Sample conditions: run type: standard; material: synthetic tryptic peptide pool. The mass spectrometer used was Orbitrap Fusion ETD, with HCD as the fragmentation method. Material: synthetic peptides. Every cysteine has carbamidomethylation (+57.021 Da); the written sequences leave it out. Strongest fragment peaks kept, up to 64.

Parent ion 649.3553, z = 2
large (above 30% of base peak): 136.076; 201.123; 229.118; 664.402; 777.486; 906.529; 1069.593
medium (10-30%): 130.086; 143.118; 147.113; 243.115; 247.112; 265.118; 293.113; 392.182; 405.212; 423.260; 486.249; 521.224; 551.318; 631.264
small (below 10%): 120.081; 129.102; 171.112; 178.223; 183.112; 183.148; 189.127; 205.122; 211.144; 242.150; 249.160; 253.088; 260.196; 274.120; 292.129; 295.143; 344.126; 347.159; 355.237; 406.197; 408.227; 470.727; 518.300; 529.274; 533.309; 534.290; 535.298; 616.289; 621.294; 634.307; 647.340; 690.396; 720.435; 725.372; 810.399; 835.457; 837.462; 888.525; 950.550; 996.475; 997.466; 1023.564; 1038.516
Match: IDEYLIQYIK, probability 0.45; else IDELYIQYIK, probability 0.30
Two adjacent residues could be the other way round.
Precursor neutral mass: 1296.696 Da
Ions assigned (first sequence):
147.113 → y1
260.196 → y2
423.260 → y3
551.318 → y4
664.402 → y5
777.486 → y6
1069.593 → y8
535.298 → y8 2+
229.118 → b2
521.224 → b4
634.307 → b5
1038.516 → b8
129.102 → y1-H2O
130.086 → y1-NH3
533.309 → y4-H2O
534.290 → y4-NH3
201.123 → a2
242.150 → internal-IQ
265.118 → internal-EY-CO
292.129 → internal-QY
293.113 → internal-EY
355.237 → internal-LIQ
405.212 → internal-IQY
406.197 → internal-EYL
518.300 → internal-YLIQ
136.076 → immonium Y